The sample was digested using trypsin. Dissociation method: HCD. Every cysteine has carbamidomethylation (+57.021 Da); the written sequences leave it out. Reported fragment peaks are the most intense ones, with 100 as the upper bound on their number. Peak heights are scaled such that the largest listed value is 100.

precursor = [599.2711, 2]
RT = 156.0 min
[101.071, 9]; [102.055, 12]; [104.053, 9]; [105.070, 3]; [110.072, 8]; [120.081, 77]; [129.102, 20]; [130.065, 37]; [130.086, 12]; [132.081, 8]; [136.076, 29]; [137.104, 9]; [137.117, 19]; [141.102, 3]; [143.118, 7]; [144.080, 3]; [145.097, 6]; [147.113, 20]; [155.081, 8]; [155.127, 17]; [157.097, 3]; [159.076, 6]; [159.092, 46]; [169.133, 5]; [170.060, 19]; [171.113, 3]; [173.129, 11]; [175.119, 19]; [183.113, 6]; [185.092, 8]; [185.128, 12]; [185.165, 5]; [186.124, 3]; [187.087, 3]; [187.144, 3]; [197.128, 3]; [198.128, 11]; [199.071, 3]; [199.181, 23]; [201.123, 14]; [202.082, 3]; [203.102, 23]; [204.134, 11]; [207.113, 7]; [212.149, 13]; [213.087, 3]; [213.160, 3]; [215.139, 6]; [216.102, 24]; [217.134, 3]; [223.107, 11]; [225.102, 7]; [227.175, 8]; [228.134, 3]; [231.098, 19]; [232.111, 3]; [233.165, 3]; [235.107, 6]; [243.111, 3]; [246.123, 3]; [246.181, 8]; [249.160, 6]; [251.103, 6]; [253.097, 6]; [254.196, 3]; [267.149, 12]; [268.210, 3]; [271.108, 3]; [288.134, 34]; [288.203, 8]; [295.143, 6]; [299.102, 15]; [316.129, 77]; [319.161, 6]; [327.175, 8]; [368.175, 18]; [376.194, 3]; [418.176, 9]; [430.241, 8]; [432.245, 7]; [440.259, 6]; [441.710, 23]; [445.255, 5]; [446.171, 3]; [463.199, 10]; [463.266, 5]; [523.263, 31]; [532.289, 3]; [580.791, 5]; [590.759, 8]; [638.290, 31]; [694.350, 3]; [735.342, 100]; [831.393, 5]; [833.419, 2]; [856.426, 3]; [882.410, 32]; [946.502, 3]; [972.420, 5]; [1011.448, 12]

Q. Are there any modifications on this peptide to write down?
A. Yes, this peptide has deamidation on N5.

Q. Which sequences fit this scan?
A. WEFPN(+0.98)FNSR
Conf.: 99%

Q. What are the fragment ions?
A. E immonium (102.055); F immonium (120.081); W immonium (159.092); y1 (175.119); internal-PN(+0.98)-CO (185.092); internal-NS (202.082); internal-PN(+0.98) (213.087); a2 (288.134); b2 (316.129); y6++ (368.175); y3 (376.194); y7++ (441.710); b3 (463.199); y4 (523.263); precursor-NH3++ (590.759); y5 (638.290); y6 (735.342); y7 (882.410); y8 (1011.448)

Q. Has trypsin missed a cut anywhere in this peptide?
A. None.